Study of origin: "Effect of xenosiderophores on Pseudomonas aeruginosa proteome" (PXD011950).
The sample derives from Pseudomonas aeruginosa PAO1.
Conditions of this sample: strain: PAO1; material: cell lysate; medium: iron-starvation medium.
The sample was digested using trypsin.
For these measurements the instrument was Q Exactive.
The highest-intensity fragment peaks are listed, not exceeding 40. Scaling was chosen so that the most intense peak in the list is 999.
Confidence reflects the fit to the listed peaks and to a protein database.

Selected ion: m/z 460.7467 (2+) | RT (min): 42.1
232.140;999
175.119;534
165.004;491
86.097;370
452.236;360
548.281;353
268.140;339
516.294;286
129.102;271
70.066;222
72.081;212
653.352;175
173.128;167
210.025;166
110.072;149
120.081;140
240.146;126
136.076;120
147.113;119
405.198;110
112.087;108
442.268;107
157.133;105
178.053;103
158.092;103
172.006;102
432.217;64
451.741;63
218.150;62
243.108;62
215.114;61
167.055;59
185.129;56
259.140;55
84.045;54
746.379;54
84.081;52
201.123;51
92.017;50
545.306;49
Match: (pyro)-QRHPMLR
Confidence: 0.85
Alternatives: -
Chemical formula: C39H65N15O9S | Calculated monoisotopic mass: 919.4810 Da | Mass error: -2.4 ppm | Matched intensity: 43% | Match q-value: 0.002 | Protein's organism: Pseudomonas aeruginosa
Peak assignments: 175.119 [y1]; 86.097 [L/I immonium]; 452.236 [precursor-NH3^2]; 268.140 [b2]; 516.294 [y4]; 70.066 [P immonium]; 653.352 [y5]; 110.072 [H immonium]; 240.146 [a2]; 405.198 [b3]; 112.087 [R-NH3 immonium]; 158.092 [y1-NH3]; 451.741 [precursor-H2O^2]; 84.045 [a1]; 746.379 [b6]